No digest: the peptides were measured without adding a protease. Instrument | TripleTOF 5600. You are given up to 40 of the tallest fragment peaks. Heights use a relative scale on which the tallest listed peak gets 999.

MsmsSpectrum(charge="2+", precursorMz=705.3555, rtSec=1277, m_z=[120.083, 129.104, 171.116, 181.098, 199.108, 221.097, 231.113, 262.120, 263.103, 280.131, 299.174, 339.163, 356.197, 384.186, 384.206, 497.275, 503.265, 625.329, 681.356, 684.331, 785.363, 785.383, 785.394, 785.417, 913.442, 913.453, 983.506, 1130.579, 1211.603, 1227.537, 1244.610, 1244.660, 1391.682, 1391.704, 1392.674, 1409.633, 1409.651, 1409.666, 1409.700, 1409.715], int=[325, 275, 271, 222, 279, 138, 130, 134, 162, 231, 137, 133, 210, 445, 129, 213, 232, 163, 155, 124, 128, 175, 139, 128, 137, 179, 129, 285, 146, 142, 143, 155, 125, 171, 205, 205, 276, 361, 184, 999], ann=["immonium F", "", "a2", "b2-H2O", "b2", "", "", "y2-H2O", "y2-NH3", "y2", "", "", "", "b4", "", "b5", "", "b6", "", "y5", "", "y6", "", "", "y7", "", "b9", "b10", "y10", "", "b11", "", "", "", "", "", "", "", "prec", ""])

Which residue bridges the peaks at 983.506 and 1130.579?
The residue matching the gap of 147.073 is phenylalanine (F), residue mass 147.068.

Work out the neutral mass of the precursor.
By the relation M = (m/z − 1.00728) × 2, M is 1408.696 Da.

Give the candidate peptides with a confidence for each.
1. PTANLQTKEFNF, 99%